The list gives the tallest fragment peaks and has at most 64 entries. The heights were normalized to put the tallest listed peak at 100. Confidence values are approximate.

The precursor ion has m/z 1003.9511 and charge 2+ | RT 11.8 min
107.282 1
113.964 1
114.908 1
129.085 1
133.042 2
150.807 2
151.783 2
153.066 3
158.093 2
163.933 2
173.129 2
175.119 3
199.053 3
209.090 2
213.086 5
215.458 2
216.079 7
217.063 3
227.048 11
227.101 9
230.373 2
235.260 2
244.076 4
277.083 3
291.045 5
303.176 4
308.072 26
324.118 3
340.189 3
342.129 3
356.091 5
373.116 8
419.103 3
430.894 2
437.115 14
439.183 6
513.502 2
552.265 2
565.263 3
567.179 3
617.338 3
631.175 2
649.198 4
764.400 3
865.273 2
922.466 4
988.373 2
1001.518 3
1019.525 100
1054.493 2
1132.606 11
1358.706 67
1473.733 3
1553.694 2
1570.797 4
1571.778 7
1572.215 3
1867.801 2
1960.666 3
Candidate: C(+57.02)M(+15.99)EPDPEIPSAFNSLQR 0.99
Mods: carbamidomethylation on C1 and oxidation on M2
Elemental formula: C84H131N23O30S2
Calculated monoisotopic mass: 2005.8874 Da
Intensity explained: 78%
Cleavages seen: 11 of 16
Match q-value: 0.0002
Measured neutral mass: 2005.888 Da
Assigned peaks:
133.042 → a1
158.093 → y1-NH3
175.119 → y1
209.090 → int. EP-H2O
213.086 → int. PD
227.101 → int. EP
244.076 → b2-CH4SO
277.083 → int. M(+15.99)E
303.176 → y2
308.072 → b2
324.118 → int. EPD-H2O
340.189 → int. PEI
342.129 → int. EPD
373.116 → b3-CH4SO
419.103 → b3-H2O
437.115 → b3
439.183 → int. EPDP
552.265 → int. PDPEI
617.338 → y5
649.198 → b5
764.400 → y6
922.466 → y8
988.373 → b8
1001.518 → y9-H2O
1019.525 → y9
1132.606 → y10
1358.706 → y12
1473.733 → y13
1570.797 → y14

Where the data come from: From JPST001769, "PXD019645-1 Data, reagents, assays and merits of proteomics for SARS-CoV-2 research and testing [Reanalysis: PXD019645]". Enzymatic digestion was performed using trypsin. Instrument = Orbitrap Fusion Lumos.